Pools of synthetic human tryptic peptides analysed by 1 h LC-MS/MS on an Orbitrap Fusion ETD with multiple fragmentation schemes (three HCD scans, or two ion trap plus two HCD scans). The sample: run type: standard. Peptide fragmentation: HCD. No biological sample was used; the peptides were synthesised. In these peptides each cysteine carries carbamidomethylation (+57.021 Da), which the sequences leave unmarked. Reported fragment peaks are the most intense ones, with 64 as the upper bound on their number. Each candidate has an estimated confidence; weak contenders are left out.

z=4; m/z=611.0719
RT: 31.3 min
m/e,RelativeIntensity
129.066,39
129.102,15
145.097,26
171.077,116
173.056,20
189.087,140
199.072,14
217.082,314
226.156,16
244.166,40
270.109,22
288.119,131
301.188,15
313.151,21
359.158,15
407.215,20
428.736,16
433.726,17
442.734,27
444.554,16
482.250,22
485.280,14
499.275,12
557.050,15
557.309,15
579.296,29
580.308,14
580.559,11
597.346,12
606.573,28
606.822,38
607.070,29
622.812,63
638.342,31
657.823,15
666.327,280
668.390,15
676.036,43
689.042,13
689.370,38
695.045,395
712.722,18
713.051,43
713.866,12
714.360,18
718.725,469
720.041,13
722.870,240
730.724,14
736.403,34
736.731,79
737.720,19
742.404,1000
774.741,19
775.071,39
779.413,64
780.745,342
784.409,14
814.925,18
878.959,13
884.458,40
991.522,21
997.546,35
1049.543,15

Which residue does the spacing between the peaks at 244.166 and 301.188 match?
The peaks are 57.022 apart, matching glycine (G) with residue mass 57.021.

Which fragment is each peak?
y2 +PK = 244.166, y3 +G = 301.188, y12^2 = 579.296, y13^2 +S = 622.812, y14^2 +S = 666.327, y14^3 = 444.554, y15^2 +L = 722.870, y15^3 = 482.250, y16^2 +L = 779.413, y17^2 +A = 814.925, y18^2 +Q = 878.959, y19^3 +R = 638.342, y20^3 +L = 676.036, y21^3 +G = 695.045, y22^3 +A = 718.725, y23^3 +A = 742.404, y23^4 = 557.050, y24^3 +D = 780.745, b2 +TD = 217.082, b3 +A = 288.119, b4 +A = 359.158, b8^2 = 407.215, b9 +A = 884.458, b9^2 = 442.734, b10 +L = 997.546, b10^2 = 499.275, y1-H2O = 129.102, y2-H2O = 226.156, y15-H2O^2 = 713.866, b2-H2O = 199.072, b3-H2O = 270.109, b9-H2O^2 = 433.726, a2 = 189.087, p-H2O^4 = 606.573, p-NH3^4 = 606.822, int AG = 129.066, p-NH3^4 13C = 607.070

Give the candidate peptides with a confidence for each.
TDAAGLRQALLSSHRFSGAGSGGPK [very strong]